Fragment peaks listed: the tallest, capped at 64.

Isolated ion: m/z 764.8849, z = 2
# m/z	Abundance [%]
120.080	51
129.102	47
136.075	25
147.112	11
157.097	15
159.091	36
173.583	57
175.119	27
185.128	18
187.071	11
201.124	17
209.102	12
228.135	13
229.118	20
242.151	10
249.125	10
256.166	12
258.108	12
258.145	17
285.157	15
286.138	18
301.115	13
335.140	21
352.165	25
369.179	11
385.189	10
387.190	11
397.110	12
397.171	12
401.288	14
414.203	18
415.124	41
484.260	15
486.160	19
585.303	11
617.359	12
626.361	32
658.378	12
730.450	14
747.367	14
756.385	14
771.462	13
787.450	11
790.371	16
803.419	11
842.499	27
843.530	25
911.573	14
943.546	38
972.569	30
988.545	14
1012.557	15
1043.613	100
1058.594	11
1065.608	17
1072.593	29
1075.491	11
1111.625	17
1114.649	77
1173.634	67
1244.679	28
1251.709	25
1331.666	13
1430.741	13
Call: C(+45.99)QHAAEIITDLLR
Probability correct: 99%
Modifications: methylthio (MMTS) blocking on C1
Calculated monoisotopic mass: 1527.7538 Da
Error: +1.0 ppm
Cleavages seen: 9 of 12
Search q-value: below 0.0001
Source protein: Far upstream element-binding protein 1 (Fubp1, Q91WJ8)
Residues: 328-340
Organism: Mus musculus
Precursor neutral mass: 1527.755 Da
Order not shown by the fragments: C1-Q2, T9-D10
Peaks accounted for:
* 175.119 = y1+
* 397.110 = b3-H2O+
* 401.288 = y3+
* 415.124 = b3+
* 486.160 = b4+
* 617.359 = y5+
* 626.361 = y11++
* 730.450 = y6+
* 756.385 = p-NH3++
* 843.530 = y7+
* 972.569 = y8+
* 1043.613 = y9+
* 1114.649 = y10+
* 1251.709 = y11+

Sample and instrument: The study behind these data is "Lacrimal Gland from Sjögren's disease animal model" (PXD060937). In terms of species, the sample is from Mus musculus. Conditions of this sample: material: lacrimal gland; strain: NOR/LtJ (NOD-derived); health: Sjögren's disease model (dry eye); time: 38 weeks of age; extract: urea lysate, S-Trap tryptic digest. The peptides come from proteins digested with trypsin. How were the spectra acquired? On Orbitrap Fusion ETD, using HCD.